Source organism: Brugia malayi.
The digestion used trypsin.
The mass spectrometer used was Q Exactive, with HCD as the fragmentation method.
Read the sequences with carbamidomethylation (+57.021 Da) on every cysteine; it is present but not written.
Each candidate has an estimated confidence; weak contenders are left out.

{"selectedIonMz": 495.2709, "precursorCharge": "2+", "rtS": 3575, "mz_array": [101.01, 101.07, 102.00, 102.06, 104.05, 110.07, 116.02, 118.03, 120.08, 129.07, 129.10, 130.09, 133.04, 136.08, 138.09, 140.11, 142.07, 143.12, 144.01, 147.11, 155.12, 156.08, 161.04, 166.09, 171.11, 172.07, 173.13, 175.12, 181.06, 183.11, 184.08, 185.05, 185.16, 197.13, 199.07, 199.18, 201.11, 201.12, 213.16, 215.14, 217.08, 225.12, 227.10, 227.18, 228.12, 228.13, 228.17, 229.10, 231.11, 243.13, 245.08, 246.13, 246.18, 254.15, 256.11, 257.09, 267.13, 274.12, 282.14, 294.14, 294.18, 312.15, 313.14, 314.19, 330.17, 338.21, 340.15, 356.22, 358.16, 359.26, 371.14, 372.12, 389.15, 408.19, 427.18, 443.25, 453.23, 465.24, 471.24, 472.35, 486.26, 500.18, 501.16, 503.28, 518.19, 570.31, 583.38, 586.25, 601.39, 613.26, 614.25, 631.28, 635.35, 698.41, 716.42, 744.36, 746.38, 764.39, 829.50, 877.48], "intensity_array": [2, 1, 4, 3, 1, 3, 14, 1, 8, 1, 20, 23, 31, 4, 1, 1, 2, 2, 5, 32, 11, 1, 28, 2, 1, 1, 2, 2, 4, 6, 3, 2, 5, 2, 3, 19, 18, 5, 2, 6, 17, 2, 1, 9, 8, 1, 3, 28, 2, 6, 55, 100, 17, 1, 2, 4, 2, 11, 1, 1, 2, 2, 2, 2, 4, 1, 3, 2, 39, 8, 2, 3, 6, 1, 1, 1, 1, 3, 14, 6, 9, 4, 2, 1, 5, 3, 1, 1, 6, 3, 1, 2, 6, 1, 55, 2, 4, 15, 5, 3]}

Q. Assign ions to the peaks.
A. y1 at 147.11; y2 at 246.18; y3 at 359.26; y4 at 472.35; y5 at 601.39; y6 at 716.42; y7 at 829.50; b2 at 274.12; b3 at 389.15; b4 at 518.19; b5 at 631.28; b6 at 744.36; y1-H2O at 129.10; y1-NH3 at 130.09; y2-H2O at 228.17; y5-H2O at 583.38; y6-H2O at 698.41; b2-H2O at 256.11; b3-H2O at 371.14; b4-H2O at 500.18; b5-H2O at 613.26; a1 at 133.04; a2 at 246.13; p-H2O(2+) at 486.26; internal LV-CO at 185.16; internal LV at 213.16; internal EL-CO at 215.14; internal DE-CO at 217.08; internal EL-H2O at 225.12; internal EL at 243.13; internal DE at 245.08; internal IDE-H2O at 340.15; internal IDE at 358.16; internal IDEL at 471.24; imm(E) at 102.06

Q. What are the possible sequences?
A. CIDELLVK
ID confidence: 99%
Also possible: none
Another precursor seems to contribute: IIEGLGNFK, charge 2, m/z 495.79; its peaks: b2 at 227.18; y2 at 294.18; b3 at 356.22; y4 at 465.24; y6 at 635.35; y7 at 764.39; y8 at 877.48